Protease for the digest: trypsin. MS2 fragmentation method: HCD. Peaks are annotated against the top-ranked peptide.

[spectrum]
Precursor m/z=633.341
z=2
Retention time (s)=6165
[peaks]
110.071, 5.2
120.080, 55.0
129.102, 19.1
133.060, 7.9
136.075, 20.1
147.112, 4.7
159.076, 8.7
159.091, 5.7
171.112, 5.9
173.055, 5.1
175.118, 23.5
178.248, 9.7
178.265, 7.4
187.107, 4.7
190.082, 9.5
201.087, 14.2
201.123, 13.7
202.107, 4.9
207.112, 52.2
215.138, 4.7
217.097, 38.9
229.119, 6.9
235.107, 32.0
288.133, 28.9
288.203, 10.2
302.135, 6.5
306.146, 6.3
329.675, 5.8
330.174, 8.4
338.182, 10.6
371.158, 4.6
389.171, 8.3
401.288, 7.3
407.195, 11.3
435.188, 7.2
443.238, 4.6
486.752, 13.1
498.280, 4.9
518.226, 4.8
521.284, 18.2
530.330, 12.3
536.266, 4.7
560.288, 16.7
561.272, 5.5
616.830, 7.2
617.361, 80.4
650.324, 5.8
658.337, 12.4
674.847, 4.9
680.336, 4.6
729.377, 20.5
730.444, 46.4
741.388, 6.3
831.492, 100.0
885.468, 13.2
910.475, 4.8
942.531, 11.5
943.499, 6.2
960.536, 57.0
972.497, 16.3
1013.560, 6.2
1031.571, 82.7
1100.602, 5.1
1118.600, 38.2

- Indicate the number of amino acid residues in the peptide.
  11 residues in total.

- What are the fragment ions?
  - 175.118: y1 +R
- 288.203: y2 +I
- 401.288: y3 +L
- 530.330: y4 +E
- 617.361: y5 +S
- 730.444: y6 +L
- 831.492: y7 +T
- 960.536: y8 +E
- 1031.571: y9 +A
- 1118.600: y10 +S
- 235.107: b2 +FS
- 306.146: b3 +A
- 435.188: b4 +E
- 942.531: y8-H2O
- 943.499: y8-NH3
- 1013.560: y9-H2O
- 1100.602: y10-H2O
- 217.097: b2-H2O
- 288.133: b3-H2O
- 518.226: b5-H2O
- 207.112: a2
- 407.195: a4
- 159.076: internal SA
- 201.087: internal AE
- 201.123: internal LS
- 215.138: internal TL
- 302.135: internal AET
- 120.080: immonium F

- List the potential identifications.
  FSAETLSELIR
How sure: 99%
Looks chimeric with: LKDNHATYQLDLFSGVAHGFAAR [z=4] - y5 521.284, y7 729.377, y9 885.468, y10 972.497